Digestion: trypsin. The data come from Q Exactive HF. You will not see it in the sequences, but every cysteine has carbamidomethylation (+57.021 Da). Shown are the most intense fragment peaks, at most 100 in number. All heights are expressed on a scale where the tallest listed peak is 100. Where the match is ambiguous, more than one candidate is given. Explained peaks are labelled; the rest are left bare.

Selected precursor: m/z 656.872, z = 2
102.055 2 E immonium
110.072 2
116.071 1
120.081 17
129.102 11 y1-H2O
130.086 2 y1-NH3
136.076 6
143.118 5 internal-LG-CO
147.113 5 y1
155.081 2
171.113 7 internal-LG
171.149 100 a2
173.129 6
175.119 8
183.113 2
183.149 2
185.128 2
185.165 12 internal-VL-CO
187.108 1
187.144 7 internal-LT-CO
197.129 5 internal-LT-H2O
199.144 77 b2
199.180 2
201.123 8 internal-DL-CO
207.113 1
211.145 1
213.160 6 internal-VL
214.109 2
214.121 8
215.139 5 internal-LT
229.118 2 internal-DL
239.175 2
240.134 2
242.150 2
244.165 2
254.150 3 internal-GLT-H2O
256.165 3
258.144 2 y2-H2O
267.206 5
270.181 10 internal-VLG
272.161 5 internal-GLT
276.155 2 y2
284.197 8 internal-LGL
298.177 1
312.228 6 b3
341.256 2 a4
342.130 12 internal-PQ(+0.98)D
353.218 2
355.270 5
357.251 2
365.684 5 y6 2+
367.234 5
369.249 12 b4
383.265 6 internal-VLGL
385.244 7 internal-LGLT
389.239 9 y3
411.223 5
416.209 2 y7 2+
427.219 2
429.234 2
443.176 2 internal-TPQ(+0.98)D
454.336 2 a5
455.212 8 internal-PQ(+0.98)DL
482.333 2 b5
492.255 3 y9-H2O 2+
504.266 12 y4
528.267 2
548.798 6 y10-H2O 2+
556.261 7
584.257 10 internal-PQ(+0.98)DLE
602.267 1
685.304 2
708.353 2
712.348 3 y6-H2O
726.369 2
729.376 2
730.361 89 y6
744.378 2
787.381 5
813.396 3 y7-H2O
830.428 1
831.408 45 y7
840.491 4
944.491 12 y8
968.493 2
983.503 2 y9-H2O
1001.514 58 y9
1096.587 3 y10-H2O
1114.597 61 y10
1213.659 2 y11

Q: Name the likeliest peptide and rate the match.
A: VVLGLTPQ(+0.98)DLEK
Estimated confidence: almost certain

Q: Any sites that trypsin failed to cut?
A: Count: 0.

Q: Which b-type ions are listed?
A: b2, b3, b4 and b5.

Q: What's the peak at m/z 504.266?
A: That peak, m/z 504.266, is y4: the last 4 residues (DLEK), charge 1+.